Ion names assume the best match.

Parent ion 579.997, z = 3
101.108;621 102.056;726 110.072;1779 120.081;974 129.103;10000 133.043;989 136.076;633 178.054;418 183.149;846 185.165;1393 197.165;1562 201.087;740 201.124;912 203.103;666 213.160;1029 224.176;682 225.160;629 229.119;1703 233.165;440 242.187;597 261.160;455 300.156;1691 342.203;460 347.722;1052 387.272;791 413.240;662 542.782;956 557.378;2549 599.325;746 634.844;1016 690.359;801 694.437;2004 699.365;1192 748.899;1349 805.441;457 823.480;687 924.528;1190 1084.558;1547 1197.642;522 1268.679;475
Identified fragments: y3 (387.272), y5 (557.378), y6 (694.437), y6 2+ (347.722), y7 (823.480), y8 (924.528), y9 (1084.558), y9 2+ (542.782), y10 (1197.642), y10 2+ (599.325), y11 (1268.679), y11 2+ (634.844), y12 2+ (699.365), y13 2+ (748.899), y14 2+ (805.441), b2 (242.187), y2-H2O (213.160), y12-H2O 2+ (690.359), b2-H2O (224.176), b2-NH3 (225.160), a1 (101.108), internal-EA (201.087), internal-VE-CO (201.124), internal-VE (229.119), internal-VEA (300.156), internal-LVE (342.203), internal-LVEA (413.240), immonium E (102.056), immonium H (110.072), immonium C(cam) (133.043)
Best candidate: KLVEALC(+57.02)TEHGIRLV
ID confidence: 0.99
Monoisotopic mass: 1736.9607 Da | Matched intensity: 64% | Backbone bonds with an ion: 11 of 14 | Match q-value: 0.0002 | Order taken from the database: G11-I12, R13-V15

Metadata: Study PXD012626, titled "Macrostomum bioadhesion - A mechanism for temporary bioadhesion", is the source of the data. Taxon: Macrostomum lignano. Recorded for this sample: strain: DV1; material: tail tissue; extract: deglycosylated. Digested with Lys-N. Acquired on Q Exactive with HCD.